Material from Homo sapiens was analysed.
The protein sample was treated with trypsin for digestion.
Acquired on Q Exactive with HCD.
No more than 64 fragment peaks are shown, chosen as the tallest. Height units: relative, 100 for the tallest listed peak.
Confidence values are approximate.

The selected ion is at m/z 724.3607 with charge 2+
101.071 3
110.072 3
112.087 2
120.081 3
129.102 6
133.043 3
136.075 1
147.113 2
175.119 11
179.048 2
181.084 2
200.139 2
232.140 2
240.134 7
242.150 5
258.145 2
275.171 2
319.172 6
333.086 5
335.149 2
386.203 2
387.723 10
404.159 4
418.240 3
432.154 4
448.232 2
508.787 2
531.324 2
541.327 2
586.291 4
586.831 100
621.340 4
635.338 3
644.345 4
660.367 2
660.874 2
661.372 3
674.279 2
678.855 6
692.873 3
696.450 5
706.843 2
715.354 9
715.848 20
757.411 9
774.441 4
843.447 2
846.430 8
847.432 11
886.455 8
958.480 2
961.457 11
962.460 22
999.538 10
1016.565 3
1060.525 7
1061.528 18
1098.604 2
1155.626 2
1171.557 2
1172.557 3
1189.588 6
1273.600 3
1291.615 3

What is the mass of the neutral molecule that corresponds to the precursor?
Using (m/z − 1.00728) × 2, the mass is 1446.707 Da.

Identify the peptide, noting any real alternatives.
#1 C[Carbamidomethyl]N[Deamidated]GVLEGIRIC[Carbamidomethyl]R: 0.99

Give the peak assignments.
immonium R-NH3 at 112.087 | a1+ at 133.043 | y1+ at 175.119 | b3+ at 333.086 | y2+ at 335.149 | y6++ at 387.723 | a4+ at 404.159 | b4+ at 432.154 | y3+ at 448.232 | y8++ at 508.787 | y10++ at 586.831 | y11-H2O++ at 635.338 | y11++ at 644.345 | b6+ at 674.279 | precursor-H2O++ at 715.354 | precursor-NH3++ at 715.848 | y6-NH3+ at 757.411 | y6+ at 774.441 | y7-NH3+ at 886.455 | y8-NH3+ at 999.538 | y8+ at 1016.565 | y9-NH3+ at 1098.604 | y10-NH3+ at 1155.626 | b11+ at 1273.600

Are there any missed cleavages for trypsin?
1 missed, following R9.